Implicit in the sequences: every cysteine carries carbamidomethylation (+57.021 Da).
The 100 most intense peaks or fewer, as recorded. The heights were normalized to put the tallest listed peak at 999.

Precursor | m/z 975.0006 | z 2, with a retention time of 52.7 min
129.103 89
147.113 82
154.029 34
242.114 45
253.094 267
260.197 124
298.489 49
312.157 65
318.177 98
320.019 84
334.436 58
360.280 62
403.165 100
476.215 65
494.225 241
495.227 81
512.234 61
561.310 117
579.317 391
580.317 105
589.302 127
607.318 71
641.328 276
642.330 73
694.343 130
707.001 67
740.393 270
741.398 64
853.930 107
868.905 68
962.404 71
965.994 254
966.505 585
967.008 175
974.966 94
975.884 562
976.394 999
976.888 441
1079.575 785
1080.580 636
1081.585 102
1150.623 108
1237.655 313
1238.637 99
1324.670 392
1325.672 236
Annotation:
147.113 y1 +K
260.197 y2 +L
641.328 y5 +HED
740.393 y6 +V
1079.575 y9 +PEI
1150.623 y10 +A
1237.655 y11 +S
1324.670 y12 +S
129.103 y1-H2O
965.994 parent-H2O^2
966.505 parent-NH3^2
642.330 y5 iso1
741.398 y6 iso1
967.008 parent-NH3^2 iso1
1080.580 y9 iso1
1081.585 y9 iso2
1325.672 y12 iso1
Likeliest peptide: (+43.01)-SARGPLSSAPEIVHEDLK
Match probability: 90%
Mods: carbamylation on the N-terminus | Molecular formula: C83H137N25O29 | Theoretical neutral mass: 1948.0014 Da | Bond coverage: 8 of 17 | Protein: Cyclin-dependent kinase 16 (CDK16, Q00536) | Species: Homo sapiens | Precursor neutral mass: 1947.987 Da

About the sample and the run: The sample comes from Homo sapiens. Digested with trypsin. For these spectra the fragmentation method was HCD.